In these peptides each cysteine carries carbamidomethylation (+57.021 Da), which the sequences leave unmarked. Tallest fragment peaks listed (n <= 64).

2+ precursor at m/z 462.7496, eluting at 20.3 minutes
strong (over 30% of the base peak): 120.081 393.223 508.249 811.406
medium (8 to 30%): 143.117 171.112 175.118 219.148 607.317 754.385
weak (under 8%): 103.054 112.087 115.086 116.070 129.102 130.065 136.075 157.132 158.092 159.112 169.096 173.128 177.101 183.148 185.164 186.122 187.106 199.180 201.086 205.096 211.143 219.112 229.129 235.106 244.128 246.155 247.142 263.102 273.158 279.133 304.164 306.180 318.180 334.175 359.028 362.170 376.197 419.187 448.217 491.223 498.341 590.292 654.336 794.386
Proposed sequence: LGFVDFAR
P(correct): 99%
PTMs: none | Elemental formula: C44H65N11O11 | Theoretical neutral mass: 923.4865 Da | Intensity explained: 89% | Observed mass: 923.485 Da
Matched peaks: 120.081 imm F, 811.406 y7+, 508.249 y4+, 393.223 y3+, 607.317 y5+, 175.118 y1+, 219.148 int FV-CO, 754.385 y6+, 171.112 b2+, 143.117 a2+, 177.101 int GF-CO, 229.129 y2-NH3+, 158.092 y1-NH3+, 318.180 b3+, 205.096 int GF, 246.155 y2+, 376.197 y3-NH3+, 362.170 int FVD, 235.106 int DF-CO, 247.142 int FV, 263.102 int DF, 112.087 imm R-NH3, 491.223 y4-NH3+, 219.112 int FA, 419.187 int GFVD, 794.386 y7-NH3+, 304.164 y5++, 590.292 y5-NH3+

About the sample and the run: Peptides were generated by digestion with trypsin. Setup: Q Exactive HF, HCD.